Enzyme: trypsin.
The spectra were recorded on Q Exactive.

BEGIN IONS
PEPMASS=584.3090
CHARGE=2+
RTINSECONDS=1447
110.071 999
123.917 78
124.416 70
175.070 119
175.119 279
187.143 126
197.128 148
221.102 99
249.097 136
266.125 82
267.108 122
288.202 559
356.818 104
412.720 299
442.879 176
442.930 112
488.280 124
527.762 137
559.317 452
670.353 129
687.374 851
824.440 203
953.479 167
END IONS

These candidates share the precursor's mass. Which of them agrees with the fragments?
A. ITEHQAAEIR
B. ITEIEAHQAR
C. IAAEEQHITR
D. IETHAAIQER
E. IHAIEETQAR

Choice A (ITEHQAAEIR). Series b and y, matched ions: 9 for A, 5 for B, 2 for C, 5 for D and 2 for E.

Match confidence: 0.99
Matched peaks: 110.071 is imm. H; 175.119 is y1; 187.143 is a2; 197.128 is b2-H2O; 249.097 is EH-H2O internal; 266.125 is HQ internal; 267.108 is EH internal; 288.202 is y2; 412.720 is y7++; 488.280 is y4; 527.762 is y9++; 559.317 is y5; 670.353 is y6-NH3; 687.374 is y6; 824.440 is y7; 953.479 is y8